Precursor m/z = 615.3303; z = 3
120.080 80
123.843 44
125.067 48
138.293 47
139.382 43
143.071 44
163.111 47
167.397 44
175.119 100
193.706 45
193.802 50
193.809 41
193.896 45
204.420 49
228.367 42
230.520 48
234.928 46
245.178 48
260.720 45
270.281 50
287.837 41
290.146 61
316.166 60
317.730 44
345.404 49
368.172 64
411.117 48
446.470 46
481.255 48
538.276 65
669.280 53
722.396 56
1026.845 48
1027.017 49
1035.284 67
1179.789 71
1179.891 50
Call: [Delta:H(2)C(2)]-FGHLGLAINLITYDDR (0.40)
Measured neutral mass: 1842.969 Da
Fragment annotation:
120.080 80 Imm-F
123.843 44 n/a
125.067 48 n/a
138.293 47 n/a
139.382 43 n/a
143.071 44 n/a
163.111 47 n/a
167.397 44 n/a
175.119 100 y1
193.706 45 n/a
193.802 50 n/a
193.809 41 n/a
193.896 45 n/a
204.420 49 n/a
228.367 42 n/a
230.520 48 n/a
234.928 46 n/a
245.178 48 n/a
260.720 45 n/a
270.281 50 n/a
287.837 41 n/a
290.146 61 y2
316.166 60 n/a
317.730 44 n/a
345.404 49 n/a
368.172 64 b3
411.117 48 n/a
446.470 46 n/a
481.255 48 b4
538.276 65 b5
669.280 53 y5
722.396 56 b7
1026.845 48 n/a
1027.017 49 n/a
1035.284 67 n/a
1179.789 71 n/a
1179.891 50 n/a

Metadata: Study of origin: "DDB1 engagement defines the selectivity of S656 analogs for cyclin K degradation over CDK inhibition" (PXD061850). The sample under study is from Homo sapiens. Sample conditions: strain: OCI-AML5; material: cells. The digestion used trypsin. MS2 spectra: HCD, acquired on Q Exactive HF.